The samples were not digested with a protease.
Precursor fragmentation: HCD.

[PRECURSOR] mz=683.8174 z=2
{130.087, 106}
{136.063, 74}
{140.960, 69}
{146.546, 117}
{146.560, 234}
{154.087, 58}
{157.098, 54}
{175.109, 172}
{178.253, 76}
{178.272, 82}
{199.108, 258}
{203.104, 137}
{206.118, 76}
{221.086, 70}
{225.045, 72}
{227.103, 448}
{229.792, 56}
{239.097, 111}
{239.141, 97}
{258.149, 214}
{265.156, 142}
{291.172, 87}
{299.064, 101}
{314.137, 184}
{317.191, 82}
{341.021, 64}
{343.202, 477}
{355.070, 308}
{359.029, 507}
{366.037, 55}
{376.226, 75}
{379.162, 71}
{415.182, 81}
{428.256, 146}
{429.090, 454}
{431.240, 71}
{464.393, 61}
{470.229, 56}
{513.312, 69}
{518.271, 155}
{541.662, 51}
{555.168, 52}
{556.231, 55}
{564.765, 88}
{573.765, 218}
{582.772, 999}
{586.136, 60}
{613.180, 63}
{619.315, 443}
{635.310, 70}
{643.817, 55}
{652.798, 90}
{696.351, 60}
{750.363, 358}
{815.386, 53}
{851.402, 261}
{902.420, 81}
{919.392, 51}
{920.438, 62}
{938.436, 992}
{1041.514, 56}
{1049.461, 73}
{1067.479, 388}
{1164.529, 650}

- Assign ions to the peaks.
  a2 175.109
int(TP) 199.108
b2 203.104
int(PE) 227.103
int(PES) 314.137
int(TPES) 415.182
y4 431.240
y5 518.271
y11-18(2+) 573.765
y11(2+) 582.772
y6 619.315
y7 750.363
y8 851.402
y9-18 920.438
y9 938.436
y10-18 1049.461
y10 1067.479
y11 1164.529

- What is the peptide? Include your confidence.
  TTPESTMTSGQAR
Confidence: very strong